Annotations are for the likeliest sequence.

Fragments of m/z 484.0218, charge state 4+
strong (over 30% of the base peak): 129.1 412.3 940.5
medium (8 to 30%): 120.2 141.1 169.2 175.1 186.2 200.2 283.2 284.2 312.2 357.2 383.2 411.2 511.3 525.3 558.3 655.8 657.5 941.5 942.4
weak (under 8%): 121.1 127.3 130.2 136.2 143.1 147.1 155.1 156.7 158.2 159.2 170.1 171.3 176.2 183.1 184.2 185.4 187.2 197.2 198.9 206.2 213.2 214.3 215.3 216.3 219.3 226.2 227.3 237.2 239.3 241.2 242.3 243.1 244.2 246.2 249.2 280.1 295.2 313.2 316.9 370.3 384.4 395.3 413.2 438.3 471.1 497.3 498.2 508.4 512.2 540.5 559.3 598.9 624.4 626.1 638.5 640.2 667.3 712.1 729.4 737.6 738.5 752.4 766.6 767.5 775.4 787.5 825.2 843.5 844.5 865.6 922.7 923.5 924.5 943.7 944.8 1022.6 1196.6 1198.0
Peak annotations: -
Likeliest peptide: no peptide assigned
Neutral mass: 1932.058 Da

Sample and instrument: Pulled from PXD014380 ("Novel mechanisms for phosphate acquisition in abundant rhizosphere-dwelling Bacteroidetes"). Derived from Flavobacterium sp. 316. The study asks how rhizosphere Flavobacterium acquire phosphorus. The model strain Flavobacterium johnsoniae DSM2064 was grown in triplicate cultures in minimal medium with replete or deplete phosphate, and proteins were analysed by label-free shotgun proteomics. For digestion, trypsin was used. Analysis was carried out on Orbitrap Fusion ETD. Expect fragment mass errors of up to 0.5 m/z.